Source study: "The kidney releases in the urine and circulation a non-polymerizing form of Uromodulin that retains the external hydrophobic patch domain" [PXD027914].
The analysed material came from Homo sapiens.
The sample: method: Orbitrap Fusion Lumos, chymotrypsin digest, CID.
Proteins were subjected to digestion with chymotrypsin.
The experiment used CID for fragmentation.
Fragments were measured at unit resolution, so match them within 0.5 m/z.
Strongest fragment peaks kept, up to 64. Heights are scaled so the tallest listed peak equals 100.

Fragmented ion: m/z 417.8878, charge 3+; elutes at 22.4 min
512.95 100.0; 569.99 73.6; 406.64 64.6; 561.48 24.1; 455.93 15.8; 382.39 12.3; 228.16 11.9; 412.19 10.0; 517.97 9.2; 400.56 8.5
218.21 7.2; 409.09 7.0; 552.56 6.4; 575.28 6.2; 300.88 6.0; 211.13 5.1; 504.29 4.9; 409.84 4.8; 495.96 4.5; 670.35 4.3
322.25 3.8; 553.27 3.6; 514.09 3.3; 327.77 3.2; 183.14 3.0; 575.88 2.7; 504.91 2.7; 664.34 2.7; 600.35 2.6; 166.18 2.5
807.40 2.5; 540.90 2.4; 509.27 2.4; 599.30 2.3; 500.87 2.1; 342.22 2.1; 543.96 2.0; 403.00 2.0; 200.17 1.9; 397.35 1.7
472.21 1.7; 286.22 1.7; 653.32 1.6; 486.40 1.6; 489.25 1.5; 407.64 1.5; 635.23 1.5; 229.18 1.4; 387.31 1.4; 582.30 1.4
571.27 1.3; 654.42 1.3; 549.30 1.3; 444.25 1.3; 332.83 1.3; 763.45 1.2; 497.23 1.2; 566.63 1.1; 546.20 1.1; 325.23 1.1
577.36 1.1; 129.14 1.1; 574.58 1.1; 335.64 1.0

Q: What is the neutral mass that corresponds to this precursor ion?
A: It is 1250.642 Da, since (m/z − 1.00728) × 3 gives that value.

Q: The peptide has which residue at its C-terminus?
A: Residue: lysine (K).

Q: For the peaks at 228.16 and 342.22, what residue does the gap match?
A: The observed gap, 114.06, agrees with the residue mass of asparagine (N), 114.04.

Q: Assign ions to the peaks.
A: 218.21 [y2]; 600.35 [y5]; 300.88 [y5^2+]; 382.39 [y6^2+]; 455.93 [y7^2+]; 512.95 [y8^2+]; 569.99 [y9^2+]; 228.16 [b2]; 342.22 [b3]; 517.97 [b8^2+]; 553.27 [b9^2+]; 211.13 [b2-17]; 412.19 [p-18^3+]

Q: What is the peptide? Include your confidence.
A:
- LNNFYPREAK [near certain, 99%]